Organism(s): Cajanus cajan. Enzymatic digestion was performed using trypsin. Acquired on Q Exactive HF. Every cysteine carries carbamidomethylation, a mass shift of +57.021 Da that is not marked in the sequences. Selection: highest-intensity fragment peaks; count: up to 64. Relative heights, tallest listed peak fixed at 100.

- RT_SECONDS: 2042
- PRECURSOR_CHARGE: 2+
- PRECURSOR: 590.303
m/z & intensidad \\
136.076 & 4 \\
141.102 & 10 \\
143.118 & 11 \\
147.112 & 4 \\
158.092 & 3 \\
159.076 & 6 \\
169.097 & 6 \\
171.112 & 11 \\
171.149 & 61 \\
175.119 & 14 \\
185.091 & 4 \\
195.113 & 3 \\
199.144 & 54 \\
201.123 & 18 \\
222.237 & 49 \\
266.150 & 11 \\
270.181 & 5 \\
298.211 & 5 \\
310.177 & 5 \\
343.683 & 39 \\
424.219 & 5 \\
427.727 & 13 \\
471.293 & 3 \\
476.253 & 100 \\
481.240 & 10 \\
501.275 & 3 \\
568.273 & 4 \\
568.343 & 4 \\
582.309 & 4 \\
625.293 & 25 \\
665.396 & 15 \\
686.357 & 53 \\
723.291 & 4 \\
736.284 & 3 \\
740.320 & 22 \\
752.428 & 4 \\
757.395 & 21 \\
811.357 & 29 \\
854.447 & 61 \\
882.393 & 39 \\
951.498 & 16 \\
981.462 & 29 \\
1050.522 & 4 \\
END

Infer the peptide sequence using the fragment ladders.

Since the precursor at m/z 590.303 has charge 2+, its neutral mass is 1178.591 Da.

y fragments, read from the C-terminus, starting with one water and one proton (19.018):
y1 147.112: +128.094 = K
y2 310.177: +163.065 = Y
y3 424.219: +114.042 = N
y4 481.240: +57.021 = G
y5 568.273: +87.033 = S
y6 625.293: +57.020 = G
y7 740.320: +115.027 = D
y8 811.357: +71.037 = A
y9 882.393: +71.036 = A
y10 981.462: +99.069 = V
Delta (MH+ - last y): 198.14 = a mass that would fit V + V

b-ion series, N-terminus onward, starting at 1.007 (a proton):
b2 199.144: +198.137 = a mass that would fit V + V
b3 298.211: +99.067 = V

So far the sequence reads <gap 198.137>VAADGSGNYK, with masses in place of the unread parts.

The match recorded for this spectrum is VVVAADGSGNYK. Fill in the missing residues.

The gap of 198.137 is VV, calculated 198.137.
Its calculated mass is 1178.593 Da, and the precursor gives 1178.591.

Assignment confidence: 99%
Fragment ions:
imm(Y) 136.08
y1 147.11
a2 171.15
b2 199.14
internal VVA 270.18
b3 298.21
y2 310.18
y3 424.22
y4 481.24
y5 568.27
y6 625.29
y7-NH3 723.29
y7 740.32
y8 811.36
y9 882.39
y10 981.46